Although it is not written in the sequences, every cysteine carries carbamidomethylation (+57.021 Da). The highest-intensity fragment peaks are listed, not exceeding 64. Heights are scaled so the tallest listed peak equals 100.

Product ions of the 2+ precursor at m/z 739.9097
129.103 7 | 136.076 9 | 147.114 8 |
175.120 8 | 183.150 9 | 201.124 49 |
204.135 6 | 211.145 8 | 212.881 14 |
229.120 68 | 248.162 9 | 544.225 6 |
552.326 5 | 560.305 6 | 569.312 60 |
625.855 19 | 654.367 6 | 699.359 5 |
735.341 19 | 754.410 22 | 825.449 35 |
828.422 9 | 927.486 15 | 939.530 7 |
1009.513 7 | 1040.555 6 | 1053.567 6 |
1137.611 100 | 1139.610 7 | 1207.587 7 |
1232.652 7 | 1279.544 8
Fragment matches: 147.114 y1, 248.162 y2, 828.422 y8, 927.486 y9, 1040.555 y10, 1137.611 y11, 569.312 y11^2+, 625.855 y12^2+, 229.120 b2, 129.103 y1-18, 560.305 y11-18^2+, 201.124 a2, 183.150 LP-28 internal, 211.145 LP internal
Ranked matches:
* DLLPLVEGTTVATK and a sodium ion in place of a proton (+21.982 Da), position not fixed by the fragments (prob. 90%)

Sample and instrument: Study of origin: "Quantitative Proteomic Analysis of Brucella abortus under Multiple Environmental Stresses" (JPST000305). In terms of species, the sample is from Brucella abortus. Sample details: strain: 104-M; material: cells. Enzyme: trypsin. The spectra were recorded on Q Exactive.